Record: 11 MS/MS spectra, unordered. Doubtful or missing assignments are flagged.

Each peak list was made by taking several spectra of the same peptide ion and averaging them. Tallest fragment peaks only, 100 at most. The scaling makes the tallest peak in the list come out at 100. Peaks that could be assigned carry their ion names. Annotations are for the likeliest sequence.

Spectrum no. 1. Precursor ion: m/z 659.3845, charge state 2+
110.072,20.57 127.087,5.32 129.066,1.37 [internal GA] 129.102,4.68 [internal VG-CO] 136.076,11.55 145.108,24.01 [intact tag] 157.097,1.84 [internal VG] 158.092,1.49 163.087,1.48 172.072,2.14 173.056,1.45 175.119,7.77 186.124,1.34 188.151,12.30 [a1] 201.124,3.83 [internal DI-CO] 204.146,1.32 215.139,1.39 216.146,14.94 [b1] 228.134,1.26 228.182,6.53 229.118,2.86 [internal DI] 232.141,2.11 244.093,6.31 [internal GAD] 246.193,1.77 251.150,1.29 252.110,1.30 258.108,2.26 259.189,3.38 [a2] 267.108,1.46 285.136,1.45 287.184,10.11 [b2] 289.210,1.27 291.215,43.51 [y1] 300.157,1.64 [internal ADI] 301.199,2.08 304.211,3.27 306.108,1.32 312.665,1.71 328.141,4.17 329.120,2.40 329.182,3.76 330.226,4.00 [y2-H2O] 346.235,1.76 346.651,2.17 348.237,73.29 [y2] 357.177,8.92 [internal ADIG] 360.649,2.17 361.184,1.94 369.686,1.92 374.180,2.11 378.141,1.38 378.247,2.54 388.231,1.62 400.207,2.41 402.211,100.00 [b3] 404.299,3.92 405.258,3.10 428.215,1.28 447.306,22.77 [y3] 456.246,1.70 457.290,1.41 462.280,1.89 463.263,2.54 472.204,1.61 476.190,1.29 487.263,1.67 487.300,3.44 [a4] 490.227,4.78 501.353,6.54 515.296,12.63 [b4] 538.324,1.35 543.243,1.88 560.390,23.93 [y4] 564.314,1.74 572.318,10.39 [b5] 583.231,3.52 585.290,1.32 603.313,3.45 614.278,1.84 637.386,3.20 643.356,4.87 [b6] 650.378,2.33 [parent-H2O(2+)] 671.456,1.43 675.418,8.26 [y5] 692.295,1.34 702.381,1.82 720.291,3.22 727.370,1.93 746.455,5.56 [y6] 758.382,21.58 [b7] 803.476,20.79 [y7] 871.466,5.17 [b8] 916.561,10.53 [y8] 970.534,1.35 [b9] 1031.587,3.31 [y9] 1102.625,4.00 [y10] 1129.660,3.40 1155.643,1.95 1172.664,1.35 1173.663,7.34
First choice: [iTRAQ4plex]-AADIGADLVGK[iTRAQ4plex]
Estimated probability: 99%
Theoretical neutral mass: 1316.7544 Da

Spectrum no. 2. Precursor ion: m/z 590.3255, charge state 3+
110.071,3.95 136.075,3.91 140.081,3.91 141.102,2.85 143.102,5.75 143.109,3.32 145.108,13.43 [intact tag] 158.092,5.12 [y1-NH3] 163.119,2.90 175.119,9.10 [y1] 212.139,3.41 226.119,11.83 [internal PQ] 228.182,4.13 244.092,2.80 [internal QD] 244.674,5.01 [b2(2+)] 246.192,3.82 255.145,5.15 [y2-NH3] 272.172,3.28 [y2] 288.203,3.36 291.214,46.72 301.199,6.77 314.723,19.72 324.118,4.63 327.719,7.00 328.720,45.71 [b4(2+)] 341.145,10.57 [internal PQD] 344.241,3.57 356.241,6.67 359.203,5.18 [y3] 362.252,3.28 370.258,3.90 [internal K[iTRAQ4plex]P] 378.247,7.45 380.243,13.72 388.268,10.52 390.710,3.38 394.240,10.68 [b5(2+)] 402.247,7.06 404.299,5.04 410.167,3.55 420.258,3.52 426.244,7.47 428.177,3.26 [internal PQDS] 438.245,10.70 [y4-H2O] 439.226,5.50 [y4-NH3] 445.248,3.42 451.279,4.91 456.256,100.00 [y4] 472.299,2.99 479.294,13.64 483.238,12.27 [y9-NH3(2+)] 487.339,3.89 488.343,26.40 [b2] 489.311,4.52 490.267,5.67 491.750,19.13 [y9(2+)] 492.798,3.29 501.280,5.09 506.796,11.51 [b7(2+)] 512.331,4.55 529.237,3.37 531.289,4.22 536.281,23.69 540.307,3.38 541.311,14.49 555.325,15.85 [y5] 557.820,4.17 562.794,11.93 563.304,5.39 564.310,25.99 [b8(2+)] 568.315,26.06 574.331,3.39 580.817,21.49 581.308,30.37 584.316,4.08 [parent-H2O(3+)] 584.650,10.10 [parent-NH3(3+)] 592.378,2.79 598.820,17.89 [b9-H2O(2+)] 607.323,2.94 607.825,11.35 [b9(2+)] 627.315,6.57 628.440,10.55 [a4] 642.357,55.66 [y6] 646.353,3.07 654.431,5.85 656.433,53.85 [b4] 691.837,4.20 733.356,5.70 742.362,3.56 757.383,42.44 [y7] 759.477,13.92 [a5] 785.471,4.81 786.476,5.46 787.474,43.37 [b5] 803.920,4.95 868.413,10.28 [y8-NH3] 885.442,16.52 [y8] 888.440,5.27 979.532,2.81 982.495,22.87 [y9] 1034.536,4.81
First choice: [iTRAQ4plex]-AK[iTRAQ4plex]PAMPQDSVPSPR
Estimated probability: 99%
Theoretical neutral mass: 1767.9545 Da

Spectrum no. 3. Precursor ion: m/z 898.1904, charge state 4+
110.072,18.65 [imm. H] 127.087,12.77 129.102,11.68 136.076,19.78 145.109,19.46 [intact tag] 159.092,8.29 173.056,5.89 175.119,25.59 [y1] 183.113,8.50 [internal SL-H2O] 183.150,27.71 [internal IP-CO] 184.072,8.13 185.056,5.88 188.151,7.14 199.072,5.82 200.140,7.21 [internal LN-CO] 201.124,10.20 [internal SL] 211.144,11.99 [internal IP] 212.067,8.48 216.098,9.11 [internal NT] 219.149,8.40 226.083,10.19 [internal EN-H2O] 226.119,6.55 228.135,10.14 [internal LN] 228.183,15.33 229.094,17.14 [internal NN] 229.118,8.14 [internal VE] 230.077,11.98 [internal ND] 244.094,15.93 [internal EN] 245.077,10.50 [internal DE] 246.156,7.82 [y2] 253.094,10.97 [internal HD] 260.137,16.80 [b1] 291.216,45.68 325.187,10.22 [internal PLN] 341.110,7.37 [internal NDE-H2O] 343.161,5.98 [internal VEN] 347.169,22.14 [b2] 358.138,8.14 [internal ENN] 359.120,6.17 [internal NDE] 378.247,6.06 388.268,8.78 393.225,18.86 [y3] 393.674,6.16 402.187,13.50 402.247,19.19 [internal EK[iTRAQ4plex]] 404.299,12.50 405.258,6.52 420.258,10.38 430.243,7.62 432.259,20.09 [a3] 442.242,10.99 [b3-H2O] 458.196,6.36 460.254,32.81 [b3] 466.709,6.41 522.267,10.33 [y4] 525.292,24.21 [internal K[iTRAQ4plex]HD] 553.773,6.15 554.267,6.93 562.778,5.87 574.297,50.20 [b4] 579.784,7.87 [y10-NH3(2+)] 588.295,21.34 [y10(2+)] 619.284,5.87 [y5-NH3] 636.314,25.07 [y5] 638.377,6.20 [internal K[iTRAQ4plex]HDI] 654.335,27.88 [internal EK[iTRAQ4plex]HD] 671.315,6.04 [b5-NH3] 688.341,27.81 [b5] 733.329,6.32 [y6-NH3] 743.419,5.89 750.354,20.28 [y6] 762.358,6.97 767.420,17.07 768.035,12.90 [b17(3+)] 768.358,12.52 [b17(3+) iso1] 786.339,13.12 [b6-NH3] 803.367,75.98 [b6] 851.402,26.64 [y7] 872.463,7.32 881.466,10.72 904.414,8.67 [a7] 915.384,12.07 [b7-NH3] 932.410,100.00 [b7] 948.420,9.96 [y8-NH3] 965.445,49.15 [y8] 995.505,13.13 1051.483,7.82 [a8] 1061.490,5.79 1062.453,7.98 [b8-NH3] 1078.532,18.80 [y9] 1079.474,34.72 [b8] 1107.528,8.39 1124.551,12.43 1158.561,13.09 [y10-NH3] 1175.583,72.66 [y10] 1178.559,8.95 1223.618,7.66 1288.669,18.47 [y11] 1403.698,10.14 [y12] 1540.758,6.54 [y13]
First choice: [iTRAQ4plex]-DSLNNDEFVENNLEK[iTRAQ4plex]HDIPLNTNNEFAR
Estimated probability: 99%
Theoretical neutral mass: 3588.7325 Da

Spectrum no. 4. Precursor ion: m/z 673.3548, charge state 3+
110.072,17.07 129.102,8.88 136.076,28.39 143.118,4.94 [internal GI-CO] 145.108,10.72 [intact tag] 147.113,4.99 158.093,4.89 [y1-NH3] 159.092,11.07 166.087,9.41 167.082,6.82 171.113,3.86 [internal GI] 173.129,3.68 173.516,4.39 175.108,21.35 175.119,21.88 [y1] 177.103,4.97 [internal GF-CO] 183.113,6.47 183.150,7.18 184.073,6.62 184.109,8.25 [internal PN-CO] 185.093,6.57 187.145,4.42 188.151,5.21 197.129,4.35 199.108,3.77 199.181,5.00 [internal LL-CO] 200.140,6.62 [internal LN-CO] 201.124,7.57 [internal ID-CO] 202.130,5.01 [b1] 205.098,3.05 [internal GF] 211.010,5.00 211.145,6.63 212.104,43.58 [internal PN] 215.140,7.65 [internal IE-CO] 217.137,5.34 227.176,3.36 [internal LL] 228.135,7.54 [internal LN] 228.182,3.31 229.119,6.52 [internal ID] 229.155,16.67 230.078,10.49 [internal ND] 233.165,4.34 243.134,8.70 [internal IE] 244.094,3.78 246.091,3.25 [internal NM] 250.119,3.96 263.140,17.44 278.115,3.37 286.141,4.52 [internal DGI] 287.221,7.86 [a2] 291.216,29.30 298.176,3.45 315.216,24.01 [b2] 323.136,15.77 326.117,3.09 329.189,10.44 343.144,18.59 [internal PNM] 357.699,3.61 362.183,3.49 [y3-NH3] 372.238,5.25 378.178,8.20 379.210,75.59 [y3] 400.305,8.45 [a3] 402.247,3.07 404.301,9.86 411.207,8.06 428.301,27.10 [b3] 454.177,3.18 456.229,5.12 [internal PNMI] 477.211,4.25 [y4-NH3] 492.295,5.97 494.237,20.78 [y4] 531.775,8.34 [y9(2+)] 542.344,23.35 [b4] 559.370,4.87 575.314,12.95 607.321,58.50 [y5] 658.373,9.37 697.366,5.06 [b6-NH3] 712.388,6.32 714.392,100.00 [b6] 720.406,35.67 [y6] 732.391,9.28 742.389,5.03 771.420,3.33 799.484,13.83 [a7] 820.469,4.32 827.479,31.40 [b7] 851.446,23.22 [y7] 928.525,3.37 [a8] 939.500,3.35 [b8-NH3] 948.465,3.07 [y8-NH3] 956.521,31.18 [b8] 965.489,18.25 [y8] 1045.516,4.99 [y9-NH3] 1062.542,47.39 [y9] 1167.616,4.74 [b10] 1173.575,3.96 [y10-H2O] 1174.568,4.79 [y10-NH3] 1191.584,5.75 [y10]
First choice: [iTRAQ4plex]-GLLNDGIEPNMIIDGFR
Estimated probability: 99%
Theoretical neutral mass: 2017.0424 Da
Organism: Plasmodium falciparum

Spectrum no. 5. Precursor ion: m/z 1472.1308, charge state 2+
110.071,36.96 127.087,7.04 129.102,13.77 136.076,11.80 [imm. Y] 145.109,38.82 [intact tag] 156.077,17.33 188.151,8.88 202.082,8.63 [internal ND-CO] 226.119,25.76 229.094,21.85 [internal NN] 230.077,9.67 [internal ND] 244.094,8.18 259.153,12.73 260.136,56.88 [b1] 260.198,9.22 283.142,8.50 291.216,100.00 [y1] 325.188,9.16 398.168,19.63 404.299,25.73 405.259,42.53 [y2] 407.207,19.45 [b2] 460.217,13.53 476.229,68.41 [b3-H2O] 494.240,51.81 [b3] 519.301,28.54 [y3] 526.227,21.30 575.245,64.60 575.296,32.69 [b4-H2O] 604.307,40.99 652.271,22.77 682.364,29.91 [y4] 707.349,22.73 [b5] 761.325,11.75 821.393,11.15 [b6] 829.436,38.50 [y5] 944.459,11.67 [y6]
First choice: [iTRAQ4plex]-DFSVNNNDDDVYNNNDDFYNNK[iTRAQ4plex]
Estimated probability: 99%
Theoretical neutral mass: 2942.2471 Da

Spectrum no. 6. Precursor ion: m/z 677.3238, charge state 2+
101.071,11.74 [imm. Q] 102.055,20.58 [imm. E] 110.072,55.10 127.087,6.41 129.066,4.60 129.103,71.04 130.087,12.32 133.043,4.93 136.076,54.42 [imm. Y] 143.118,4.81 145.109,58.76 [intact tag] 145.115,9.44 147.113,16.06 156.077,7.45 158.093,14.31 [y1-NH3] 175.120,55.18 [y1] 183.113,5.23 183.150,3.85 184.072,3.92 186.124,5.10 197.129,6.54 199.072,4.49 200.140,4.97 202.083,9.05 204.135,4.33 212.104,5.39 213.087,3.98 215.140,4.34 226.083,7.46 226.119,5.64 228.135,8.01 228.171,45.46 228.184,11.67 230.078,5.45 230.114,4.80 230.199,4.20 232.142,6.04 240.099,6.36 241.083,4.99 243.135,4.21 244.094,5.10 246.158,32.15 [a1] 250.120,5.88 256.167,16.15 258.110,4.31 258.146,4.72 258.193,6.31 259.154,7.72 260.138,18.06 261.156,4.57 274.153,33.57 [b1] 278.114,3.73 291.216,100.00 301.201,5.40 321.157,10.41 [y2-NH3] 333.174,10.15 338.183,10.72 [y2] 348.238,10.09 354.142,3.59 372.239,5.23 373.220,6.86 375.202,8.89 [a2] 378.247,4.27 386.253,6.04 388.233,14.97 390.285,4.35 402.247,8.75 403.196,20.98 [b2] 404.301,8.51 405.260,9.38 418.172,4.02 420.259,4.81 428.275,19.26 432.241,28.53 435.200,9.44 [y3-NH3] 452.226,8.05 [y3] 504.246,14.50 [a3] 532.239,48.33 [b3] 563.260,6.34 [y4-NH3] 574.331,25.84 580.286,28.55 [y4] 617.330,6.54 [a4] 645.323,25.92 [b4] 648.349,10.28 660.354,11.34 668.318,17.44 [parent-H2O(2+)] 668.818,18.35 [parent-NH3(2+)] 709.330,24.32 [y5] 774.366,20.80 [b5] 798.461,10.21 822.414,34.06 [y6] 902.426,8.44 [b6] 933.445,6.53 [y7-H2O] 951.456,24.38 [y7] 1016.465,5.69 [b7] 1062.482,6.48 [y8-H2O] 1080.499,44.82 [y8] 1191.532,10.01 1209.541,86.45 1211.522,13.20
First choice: [iTRAQ4plex]-EEELEQNYR
Estimated probability: 99%
Theoretical neutral mass: 1352.6330 Da

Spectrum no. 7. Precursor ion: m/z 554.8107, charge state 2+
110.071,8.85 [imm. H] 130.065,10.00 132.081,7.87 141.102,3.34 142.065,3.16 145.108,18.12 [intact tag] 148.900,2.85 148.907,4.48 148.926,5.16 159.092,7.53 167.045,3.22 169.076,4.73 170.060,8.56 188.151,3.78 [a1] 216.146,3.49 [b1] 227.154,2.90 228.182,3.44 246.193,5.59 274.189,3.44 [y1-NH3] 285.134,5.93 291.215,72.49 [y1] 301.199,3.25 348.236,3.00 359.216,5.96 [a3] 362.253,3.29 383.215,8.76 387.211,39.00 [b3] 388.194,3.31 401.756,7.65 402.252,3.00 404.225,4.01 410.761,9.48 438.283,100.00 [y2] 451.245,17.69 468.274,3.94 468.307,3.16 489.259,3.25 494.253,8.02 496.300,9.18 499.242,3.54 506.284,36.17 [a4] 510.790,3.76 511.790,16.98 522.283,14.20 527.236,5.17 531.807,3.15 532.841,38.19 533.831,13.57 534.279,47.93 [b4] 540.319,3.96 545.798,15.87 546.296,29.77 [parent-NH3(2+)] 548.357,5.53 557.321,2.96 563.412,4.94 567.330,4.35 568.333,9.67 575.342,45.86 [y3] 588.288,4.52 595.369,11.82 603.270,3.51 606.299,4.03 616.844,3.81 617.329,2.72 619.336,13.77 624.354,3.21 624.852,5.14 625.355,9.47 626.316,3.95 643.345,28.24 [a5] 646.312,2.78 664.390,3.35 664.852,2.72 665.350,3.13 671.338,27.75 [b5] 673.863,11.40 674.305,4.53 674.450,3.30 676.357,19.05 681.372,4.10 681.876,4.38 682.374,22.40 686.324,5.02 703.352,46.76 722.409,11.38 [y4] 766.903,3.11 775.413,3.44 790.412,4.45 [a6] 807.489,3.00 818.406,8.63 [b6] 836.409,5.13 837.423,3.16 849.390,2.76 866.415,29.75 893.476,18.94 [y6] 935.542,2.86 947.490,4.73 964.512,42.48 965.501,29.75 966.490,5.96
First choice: [iTRAQ4plex]-AGNFHFK[iTRAQ4plex]
Estimated probability: 98%
Theoretical neutral mass: 1107.6069 Da

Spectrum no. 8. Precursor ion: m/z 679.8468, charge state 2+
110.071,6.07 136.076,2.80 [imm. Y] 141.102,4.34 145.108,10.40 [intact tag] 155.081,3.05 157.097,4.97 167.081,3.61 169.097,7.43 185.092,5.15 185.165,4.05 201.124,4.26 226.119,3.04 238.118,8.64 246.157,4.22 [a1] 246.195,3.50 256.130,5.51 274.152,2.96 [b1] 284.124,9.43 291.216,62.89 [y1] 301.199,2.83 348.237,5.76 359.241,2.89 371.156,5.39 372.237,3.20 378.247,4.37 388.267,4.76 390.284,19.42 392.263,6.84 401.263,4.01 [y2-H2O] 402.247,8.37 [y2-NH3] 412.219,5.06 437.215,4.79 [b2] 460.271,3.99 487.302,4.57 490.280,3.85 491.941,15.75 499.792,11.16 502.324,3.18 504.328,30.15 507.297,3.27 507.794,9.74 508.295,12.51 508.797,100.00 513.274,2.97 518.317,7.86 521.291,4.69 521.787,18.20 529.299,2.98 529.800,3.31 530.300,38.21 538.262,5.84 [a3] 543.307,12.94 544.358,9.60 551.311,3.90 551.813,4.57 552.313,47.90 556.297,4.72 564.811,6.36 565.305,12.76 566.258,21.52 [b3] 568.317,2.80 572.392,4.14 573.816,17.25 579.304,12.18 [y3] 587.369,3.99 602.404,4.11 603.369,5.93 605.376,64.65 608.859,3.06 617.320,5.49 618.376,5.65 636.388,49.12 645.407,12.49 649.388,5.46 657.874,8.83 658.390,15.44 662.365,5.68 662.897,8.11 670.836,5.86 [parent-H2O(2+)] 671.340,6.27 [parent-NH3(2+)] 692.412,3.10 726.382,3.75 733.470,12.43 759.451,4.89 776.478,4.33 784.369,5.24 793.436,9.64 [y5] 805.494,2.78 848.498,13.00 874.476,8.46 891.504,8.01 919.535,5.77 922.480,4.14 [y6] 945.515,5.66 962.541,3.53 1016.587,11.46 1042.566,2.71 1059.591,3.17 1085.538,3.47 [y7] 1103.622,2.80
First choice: [iTRAQ4plex]-EYELTC[Carbamidomethyl]QK[iTRAQ4plex]
Estimated probability: 99%
Theoretical neutral mass: 1357.6791 Da

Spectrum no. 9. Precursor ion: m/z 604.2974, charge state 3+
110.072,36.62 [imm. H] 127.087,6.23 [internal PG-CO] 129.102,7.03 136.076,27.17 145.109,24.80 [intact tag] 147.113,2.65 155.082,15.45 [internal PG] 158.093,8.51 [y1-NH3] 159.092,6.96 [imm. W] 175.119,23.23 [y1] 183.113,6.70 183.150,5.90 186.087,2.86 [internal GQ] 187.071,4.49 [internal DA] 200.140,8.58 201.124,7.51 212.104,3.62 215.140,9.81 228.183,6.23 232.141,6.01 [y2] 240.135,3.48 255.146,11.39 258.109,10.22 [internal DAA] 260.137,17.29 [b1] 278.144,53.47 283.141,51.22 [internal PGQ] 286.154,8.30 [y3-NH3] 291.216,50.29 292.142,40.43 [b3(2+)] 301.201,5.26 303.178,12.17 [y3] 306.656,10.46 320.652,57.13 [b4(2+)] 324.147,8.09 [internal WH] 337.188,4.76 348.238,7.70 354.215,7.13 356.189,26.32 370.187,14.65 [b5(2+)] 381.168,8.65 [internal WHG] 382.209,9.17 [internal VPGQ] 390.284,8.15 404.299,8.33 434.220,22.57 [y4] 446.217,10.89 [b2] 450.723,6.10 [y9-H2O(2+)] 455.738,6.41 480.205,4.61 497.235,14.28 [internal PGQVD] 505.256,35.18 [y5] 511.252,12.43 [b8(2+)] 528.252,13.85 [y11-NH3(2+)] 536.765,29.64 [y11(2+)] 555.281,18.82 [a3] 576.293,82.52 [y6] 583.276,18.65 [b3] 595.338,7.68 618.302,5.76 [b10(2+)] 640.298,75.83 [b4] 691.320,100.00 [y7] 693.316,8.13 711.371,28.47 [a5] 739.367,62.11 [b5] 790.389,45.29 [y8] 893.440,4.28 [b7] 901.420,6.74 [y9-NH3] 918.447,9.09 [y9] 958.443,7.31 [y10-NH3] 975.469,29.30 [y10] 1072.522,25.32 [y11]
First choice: [iTRAQ4plex]-DWHGVPGQVDAAMAGR
Estimated probability: 99%
Theoretical neutral mass: 1809.8702 Da

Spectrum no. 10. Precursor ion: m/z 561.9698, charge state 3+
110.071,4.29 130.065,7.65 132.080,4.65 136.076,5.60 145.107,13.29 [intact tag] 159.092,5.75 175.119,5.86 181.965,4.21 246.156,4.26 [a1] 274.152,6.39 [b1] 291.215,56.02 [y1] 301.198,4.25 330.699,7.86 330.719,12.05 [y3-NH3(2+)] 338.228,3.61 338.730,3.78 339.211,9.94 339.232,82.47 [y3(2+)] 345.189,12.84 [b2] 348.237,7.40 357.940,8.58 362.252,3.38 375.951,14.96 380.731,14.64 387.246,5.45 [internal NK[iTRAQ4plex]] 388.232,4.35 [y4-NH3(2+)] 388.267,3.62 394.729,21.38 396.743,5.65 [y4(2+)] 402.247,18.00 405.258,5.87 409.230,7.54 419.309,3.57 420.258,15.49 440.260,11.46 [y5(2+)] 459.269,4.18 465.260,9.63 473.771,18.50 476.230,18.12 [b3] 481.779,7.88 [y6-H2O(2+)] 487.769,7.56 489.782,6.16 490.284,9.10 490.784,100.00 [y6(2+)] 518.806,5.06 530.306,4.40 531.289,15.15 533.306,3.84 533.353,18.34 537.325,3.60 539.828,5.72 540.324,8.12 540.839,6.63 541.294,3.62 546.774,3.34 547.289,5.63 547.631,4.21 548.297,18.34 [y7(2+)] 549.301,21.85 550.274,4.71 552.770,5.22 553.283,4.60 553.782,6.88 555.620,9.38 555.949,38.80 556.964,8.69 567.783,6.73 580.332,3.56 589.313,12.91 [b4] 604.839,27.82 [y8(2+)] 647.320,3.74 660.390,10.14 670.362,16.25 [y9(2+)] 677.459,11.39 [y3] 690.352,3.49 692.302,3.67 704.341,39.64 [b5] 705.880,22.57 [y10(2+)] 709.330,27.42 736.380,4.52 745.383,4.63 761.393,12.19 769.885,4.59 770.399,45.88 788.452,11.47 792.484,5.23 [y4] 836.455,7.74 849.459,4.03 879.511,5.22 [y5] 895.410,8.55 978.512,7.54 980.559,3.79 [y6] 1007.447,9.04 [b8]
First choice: [iTRAQ4plex]-EAMLDTSDNK[iTRAQ4plex]K[iTRAQ4plex]
Estimated probability: 95%
Theoretical neutral mass: 1682.8875 Da

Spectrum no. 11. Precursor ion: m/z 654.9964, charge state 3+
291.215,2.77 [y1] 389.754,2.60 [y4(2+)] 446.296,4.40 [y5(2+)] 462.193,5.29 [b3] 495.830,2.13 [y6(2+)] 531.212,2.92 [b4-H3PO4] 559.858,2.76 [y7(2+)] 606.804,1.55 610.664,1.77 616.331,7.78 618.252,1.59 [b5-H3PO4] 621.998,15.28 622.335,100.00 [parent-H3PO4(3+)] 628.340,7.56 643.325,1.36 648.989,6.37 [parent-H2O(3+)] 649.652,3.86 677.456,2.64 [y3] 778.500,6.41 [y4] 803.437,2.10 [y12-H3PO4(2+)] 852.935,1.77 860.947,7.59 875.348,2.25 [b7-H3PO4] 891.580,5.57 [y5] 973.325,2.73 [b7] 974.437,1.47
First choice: [iTRAQ4plex]-DSDS[Phospho]SEQVLTNK[iTRAQ4plex]K[iTRAQ4plex]
Estimated probability: 55%
Competing matches: [iTRAQ4plex]-DSDSS[Phospho]EQVLTNK[iTRAQ4plex]K[iTRAQ4plex] [40%]
The fragments leave the site open.

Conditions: The material is from Plasmodium falciparum. These are HCD spectra.